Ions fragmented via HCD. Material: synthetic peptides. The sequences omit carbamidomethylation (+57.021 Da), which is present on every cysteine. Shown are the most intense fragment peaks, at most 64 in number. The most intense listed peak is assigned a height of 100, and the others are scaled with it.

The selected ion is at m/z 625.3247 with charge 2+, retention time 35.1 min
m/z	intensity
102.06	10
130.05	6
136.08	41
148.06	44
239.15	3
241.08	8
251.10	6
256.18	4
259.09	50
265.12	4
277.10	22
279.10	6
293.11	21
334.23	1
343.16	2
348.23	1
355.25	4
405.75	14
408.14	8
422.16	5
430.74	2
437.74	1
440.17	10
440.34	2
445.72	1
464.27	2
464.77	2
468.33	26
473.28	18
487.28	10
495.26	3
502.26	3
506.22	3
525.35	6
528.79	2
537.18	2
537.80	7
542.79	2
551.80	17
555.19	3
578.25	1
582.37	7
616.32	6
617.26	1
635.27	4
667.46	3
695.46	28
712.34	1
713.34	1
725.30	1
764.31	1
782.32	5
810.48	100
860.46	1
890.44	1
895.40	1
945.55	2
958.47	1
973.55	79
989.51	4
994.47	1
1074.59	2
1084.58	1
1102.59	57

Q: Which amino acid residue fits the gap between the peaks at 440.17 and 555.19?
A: With a residue mass of 115.03, aspartate (D) matches the gap of 115.02.

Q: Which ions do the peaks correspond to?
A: [(148.06, "y1"), (277.10, "y2"), (440.17, "y3"), (555.19, "y4"), (725.30, "y6"), (782.32, "y7"), (895.40, "y8"), (994.47, "y9"), (256.18, "b2"), (355.25, "b3"), (468.33, "b4"), (525.35, "b5"), (582.37, "b6"), (695.46, "b7"), (348.23, "b7++"), (810.48, "b8"), (405.75, "b8++"), (973.55, "b9"), (487.28, "b9++"), (1102.59, "b10"), (551.80, "b10++"), (130.05, "y1-H2O"), (259.09, "y2-H2O"), (422.16, "y3-H2O"), (537.18, "y4-H2O"), (764.31, "y7-H2O"), (239.15, "b2-NH3"), (1084.58, "b10-H2O"), (542.79, "b10-H2O++"), (440.34, "a4"), (667.46, "a7"), (945.55, "a9"), (1074.59, "a10"), (616.32, "parent-H2O++"), (251.10, "int DY-CO"), (265.12, "int YE-CO"), (279.10, "int DY"), (293.11, "int YE"), (343.16, "int GGLD"), (408.14, "int DYE"), (102.06, "imm. E"), (136.08, "imm. Y")]

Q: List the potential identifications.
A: VRVIGGLDYEE (99%)

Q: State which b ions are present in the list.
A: b2, b3, b4, b5, b6, b7, b8, b9 and b10.

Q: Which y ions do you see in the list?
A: y1, y2, y3, y4, y6, y7, y8 and y9.

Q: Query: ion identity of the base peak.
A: Ion b8 is the peak at m/z 810.48: the first 8 residues (VRVIGGLD), charge 1+.